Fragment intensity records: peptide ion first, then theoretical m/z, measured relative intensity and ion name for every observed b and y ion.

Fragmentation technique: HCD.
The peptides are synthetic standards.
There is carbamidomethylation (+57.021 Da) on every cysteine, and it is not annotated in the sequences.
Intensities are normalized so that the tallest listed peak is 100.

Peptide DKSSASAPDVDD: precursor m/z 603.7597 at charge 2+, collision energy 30
134.045 28 y1
244.129 11 b2
249.072 100 y2
331.161 6 b3
348.140 8 y3
418.193 9 b4
430.193 4 b9++
479.727 5 b10++
489.230 23 b5
546.246 8 y11++
560.220 98 y5
576.262 24 b6
631.257 22 y6
647.299 91 b7
744.352 6 b8
859.379 91 b9
958.448 46 b10
1073.475 13 b11

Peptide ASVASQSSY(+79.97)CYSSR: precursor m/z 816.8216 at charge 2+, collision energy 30
159.076 10 b2
175.119 9 y1
258.145 30 b3
262.151 9 y2
329.182 14 b4
349.183 12 y3
416.214 3 b5
512.246 6 y4
609.218 2 y9++
652.734 3 y10++
672.277 16 y5
737.787 2 y12++
915.307 18 y6
1002.339 37 y7
1089.371 100 y8
1217.429 2 y9
1304.461 56 y10
1375.498 23 y11

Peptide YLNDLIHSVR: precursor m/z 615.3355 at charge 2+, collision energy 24
175.119 13 y1
274.187 7 y2
277.155 47 b2
361.219 39 y3
362.727 4 y6++
391.198 12 b3
420.240 3 y7++
477.262 99 y8++
498.278 81 y4
506.225 29 b4
533.804 50 y9++
611.362 66 y5
619.309 23 b5
724.446 30 y6
732.393 9 b6
839.473 28 y7
869.452 18 b7
953.516 100 y8
956.484 4 b8
1055.552 5 b9
1066.600 4 y9

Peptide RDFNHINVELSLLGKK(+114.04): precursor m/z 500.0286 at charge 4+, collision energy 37
187.124 1 y4+++
261.156 18 y1
272.135 2 b2
335.656 32 b5++
389.251 32 y2
392.198 17 b6++
419.204 1 b3
446.272 30 y3
449.220 100 b7++
498.754 46 b8++
533.247 21 b4
559.356 21 y4
563.275 74 b9++
619.817 14 b10++
663.333 6 b11++
670.306 34 b5
672.440 4 y5
759.472 3 y6
783.390 15 b6
897.433 4 b7
996.501 2 b8
1100.667 2 y9
1125.544 3 b9

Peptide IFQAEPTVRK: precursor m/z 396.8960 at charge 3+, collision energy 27
147.113 12 y1
261.160 14 b2
300.695 47 y5++
303.214 4 y2
365.216 4 y6++
389.218 12 b3
400.735 8 y7++
402.282 8 y3
460.255 6 b4
464.764 28 y8++
503.330 12 y4
538.298 53 y9++
600.383 100 y5
729.425 26 y6
800.462 61 y7

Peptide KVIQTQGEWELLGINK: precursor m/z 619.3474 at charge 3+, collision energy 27
147.113 7 y1
228.171 4 b2
261.156 37 y2
272.676 3 y5++
329.218 4 y6++
341.255 16 b3
374.240 10 y3
378.224 5 b7++
431.261 100 y4
442.745 2 b8++
469.313 13 b4
486.779 15 y8++
535.785 11 b9++
544.345 75 y5
570.361 7 b5
600.306 21 b10++
656.848 9 b11++
657.429 71 y6
694.364 1 y12++
698.420 11 b6
713.390 2 b12++
741.901 2 b13++
755.441 12 b7
786.472 48 y7
884.484 60 b8
972.551 32 y8
1070.563 18 b9
1101.594 3 y9
1158.615 9 y10
1199.605 23 b10
1312.690 8 b11

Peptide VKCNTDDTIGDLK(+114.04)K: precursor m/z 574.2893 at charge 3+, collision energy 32
147.113 4 y1
228.171 4 b2
309.184 2 y4++
359.663 2 b6++
388.201 2 b3
389.251 16 y2
394.237 3 y6++
417.177 5 b7++
467.700 6 b8++
502.244 3 b4
502.335 18 y3
603.292 2 b5
617.362 19 y4
674.383 100 y5
718.319 7 b6
787.467 14 y6
811.396 2 y13++
833.346 11 b7
888.515 3 y7
934.393 24 b8
1003.542 2 y8